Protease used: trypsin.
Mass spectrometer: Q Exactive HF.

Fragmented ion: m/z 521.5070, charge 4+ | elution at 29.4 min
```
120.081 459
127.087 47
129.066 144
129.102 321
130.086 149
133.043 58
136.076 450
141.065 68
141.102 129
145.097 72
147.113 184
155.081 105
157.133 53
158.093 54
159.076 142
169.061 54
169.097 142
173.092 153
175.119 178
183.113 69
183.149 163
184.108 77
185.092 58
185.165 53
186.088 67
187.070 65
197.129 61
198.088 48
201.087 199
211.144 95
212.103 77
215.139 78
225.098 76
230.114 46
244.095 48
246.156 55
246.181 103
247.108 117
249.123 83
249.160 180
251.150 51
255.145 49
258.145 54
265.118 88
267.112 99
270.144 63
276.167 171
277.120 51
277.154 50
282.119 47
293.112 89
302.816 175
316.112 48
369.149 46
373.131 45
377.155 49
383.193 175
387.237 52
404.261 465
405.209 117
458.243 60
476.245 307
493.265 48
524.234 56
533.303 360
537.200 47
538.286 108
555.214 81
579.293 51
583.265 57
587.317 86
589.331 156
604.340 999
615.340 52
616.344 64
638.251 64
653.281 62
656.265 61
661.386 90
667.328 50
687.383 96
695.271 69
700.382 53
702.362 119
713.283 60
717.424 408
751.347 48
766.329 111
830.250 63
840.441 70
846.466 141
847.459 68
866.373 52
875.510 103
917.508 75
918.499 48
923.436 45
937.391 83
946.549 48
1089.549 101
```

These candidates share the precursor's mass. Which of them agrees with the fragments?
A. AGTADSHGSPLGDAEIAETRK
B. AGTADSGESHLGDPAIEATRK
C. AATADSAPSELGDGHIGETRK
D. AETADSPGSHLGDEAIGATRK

A, peptide AGTADSHGSPLGDAEIAETRK. The number of matched b and y ions is 10 for A, 6 for B, 3 for C and 3 for D.

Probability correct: 99%
Peak annotations: 129.066 is b2 | 129.102 is y1-H2O | 130.086 is y1-NH3 | 147.113 is y1 | 212.103 is b3-H2O | 230.114 is b3 | 244.095 is int(GDA) | 282.119 is int(SHG) | 316.112 is int(DAE) | 369.149 is int(SHGS) | 383.193 is int(PLGD) | 387.237 is y3-NH3 | 404.261 is y3 | 533.303 is y4 | 587.317 is y5-NH3 | 604.340 is y5 | 717.424 is y6 | 846.466 is y7 | 917.508 is y8 | 1089.549 is y10